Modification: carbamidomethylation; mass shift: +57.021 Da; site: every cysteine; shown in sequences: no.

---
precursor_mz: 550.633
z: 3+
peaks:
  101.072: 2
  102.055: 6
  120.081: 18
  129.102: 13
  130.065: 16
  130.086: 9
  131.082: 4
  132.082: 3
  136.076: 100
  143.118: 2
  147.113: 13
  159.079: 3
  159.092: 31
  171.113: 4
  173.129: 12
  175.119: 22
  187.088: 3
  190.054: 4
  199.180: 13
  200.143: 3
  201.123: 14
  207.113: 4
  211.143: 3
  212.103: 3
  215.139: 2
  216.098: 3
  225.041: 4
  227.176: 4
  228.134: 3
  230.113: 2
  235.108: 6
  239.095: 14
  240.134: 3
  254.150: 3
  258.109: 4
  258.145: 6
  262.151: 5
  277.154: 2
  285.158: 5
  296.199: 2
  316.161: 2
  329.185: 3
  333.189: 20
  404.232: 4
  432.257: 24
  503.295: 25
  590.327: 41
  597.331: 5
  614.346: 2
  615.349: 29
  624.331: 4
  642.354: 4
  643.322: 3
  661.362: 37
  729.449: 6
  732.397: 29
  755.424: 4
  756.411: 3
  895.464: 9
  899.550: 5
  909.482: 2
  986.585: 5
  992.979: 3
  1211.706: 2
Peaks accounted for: 175.119 = y1, 262.151 = y2, 333.189 = y3, 432.257 = y4, 503.295 = y5, 590.327 = y6, 661.362 = y7, 732.397 = y8, 895.464 = y9, 171.113 = b2, 755.424 = b8, 316.161 = y3-NH3, 624.331 = b7-H2O, 143.118 = a2, 173.129 = int(SL-CO), 199.180 = int(LI-CO), 201.123 = int(SL), 207.113 = int(YA-CO), 212.103 = int(AAS-H2O), 227.176 = int(LI), 230.113 = int(AAS), 235.108 = int(YA), 240.134 = int(SAV-H2O), 258.109 = int(GEA), 258.145 = int(SAV), 277.154 = int(IY), 329.185 = int(ASAV), 102.055 = immonium E, 136.076 = immonium Y
Peptide candidates:
1) LGEAASLIYAASAVASR | 99%
Calculated mass: 1648.8784 Da | Intensity explained: 64% | Source protein: Acyl-CoA dehydrogenase, mitochondrial, putative (Tb08.29O9.60, Q580I1) | Residues: 442-458 | Organism: Trypanosoma brucei | Observed mass: 1648.877 Da

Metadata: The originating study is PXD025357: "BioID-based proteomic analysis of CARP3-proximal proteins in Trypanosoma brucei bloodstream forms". Sample origin: Trypanosoma brucei. The sample: material: cells; time: bloodstream form. For digestion, trypsin was used. The measurements were made on Q Exactive. Processing: isotope clusters collapsed and converted to charge 1; other peaks left as measured.